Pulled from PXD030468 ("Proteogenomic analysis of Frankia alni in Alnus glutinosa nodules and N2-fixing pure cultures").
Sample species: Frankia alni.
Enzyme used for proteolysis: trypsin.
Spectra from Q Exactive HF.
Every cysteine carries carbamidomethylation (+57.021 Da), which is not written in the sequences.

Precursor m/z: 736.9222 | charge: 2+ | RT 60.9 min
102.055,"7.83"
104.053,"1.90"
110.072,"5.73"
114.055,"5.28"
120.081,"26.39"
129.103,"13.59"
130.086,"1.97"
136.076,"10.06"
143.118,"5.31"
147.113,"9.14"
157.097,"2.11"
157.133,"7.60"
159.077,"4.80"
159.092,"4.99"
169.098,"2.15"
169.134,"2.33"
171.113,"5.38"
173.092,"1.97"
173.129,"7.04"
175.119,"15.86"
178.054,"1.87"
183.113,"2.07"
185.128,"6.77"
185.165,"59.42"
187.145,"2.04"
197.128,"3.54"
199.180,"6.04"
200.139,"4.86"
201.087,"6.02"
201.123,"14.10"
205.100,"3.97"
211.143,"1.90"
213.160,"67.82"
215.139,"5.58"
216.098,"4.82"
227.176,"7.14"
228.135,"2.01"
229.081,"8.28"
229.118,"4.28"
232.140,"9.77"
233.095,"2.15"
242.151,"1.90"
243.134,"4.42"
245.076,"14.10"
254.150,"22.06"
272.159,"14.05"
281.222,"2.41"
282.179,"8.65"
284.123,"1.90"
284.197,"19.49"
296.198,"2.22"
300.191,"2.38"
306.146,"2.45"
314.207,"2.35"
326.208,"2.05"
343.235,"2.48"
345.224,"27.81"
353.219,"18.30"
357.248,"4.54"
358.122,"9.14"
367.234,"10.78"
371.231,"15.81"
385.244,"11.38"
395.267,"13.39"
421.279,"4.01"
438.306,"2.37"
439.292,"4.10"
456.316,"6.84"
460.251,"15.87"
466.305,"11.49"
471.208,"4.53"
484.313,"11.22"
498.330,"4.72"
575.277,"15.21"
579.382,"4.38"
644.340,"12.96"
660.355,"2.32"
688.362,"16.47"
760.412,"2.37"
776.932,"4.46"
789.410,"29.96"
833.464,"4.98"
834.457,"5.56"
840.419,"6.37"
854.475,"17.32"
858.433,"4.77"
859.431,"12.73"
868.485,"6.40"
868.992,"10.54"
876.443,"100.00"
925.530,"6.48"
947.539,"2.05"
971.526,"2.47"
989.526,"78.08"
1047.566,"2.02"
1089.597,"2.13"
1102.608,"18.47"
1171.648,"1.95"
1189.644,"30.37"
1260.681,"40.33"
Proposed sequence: VLASLLSTLDDIGR
Certainty: confident, 99%
Alternatives: none
Modified residues: none; Molecular formula: C64H113N17O22; Calculated monoisotopic mass: 1471.8246 Da; Share of listed intensity explained: 69%; Bonds covered: 12 of 13; Protein match: Protein GrpE (grpE, Q0RBC3); Taxon: Frankia alni
Matched peaks:
175.12,y1
232.14,y2
345.22,y3
460.25,y4
575.28,y5
688.36,y6
789.41,y7
876.44,y8
989.53,y9
1102.61,y10
1189.64,y11
1260.68,y12
213.16,b2
284.20,b3
371.23,b4
484.31,b5
858.43,y8-H2O
353.22,b4-H2O
466.31,b5-H2O
579.38,b6-H2O
185.17,a2
343.24,a4
456.32,a5
143.12,internal IG-CO
157.13,internal LA-CO
159.08,internal AS
171.11,internal IG
173.13,internal SL-CO
183.11,internal SL-H2O
185.13,internal LA
187.15,internal TL-CO
197.13,internal TL-H2O
199.18,internal LL-CO
201.12,internal SL
215.14,internal TL
227.18,internal LL
229.12,internal LD
254.15,internal LAS-H2O
272.16,internal LAS
296.20,internal SLL-H2O
314.21,internal SLL
385.24,internal LASL